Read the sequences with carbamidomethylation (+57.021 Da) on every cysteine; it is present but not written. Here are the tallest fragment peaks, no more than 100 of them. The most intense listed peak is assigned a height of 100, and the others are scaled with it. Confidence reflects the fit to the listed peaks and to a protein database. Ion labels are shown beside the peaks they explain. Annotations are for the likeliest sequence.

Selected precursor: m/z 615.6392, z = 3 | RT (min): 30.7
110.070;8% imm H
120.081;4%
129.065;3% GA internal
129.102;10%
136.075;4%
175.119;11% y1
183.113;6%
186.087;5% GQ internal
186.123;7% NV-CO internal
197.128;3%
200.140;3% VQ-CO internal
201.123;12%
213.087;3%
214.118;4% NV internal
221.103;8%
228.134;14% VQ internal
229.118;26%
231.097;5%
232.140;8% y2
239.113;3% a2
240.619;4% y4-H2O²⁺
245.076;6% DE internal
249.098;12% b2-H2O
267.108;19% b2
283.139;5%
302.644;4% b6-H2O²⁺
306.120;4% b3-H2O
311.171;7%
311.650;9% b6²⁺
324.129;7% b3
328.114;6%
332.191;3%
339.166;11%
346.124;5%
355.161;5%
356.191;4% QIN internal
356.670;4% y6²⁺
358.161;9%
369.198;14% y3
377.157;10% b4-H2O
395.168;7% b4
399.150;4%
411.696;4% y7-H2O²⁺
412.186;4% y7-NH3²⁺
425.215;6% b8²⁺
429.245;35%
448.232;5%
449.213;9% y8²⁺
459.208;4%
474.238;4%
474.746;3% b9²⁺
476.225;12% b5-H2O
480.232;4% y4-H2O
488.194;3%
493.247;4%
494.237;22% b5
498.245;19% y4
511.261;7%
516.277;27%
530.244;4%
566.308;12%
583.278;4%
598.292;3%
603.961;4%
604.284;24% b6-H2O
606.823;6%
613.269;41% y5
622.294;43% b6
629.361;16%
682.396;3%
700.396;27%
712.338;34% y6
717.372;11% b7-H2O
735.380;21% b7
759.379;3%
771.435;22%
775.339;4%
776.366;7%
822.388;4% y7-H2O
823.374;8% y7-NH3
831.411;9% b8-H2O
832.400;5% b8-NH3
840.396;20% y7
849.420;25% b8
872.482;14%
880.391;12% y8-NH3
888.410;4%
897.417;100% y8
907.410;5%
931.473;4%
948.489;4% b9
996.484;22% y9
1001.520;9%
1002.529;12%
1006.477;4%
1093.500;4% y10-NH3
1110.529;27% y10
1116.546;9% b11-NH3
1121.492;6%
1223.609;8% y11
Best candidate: EHGAVQINVGQVDEHGR
Conf.: almost certain, 99%
Mods: none | Elemental formula: C76H121N27O27 | Monoisotopic mass: 1843.8925 Da | Precursor mass error: +1.8 ppm | Intensity explained: 63% | Backbone bonds with an ion: 15 of 16 | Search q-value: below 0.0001 | From protein: 40S ribosomal protein S21 (RPS21, A0A125YS46) | Protein positions: 28-44 | Precursor neutral mass: 1843.896 Da

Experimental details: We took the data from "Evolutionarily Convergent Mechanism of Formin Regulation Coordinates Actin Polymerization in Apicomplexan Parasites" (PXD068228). Sample source (organism): Toxoplasma gondii ME49. Sample conditions: strain: ME49; extract: in-gel tryptic digest. The proteins underwent trypsin digestion. The data come from Orbitrap Eclipse.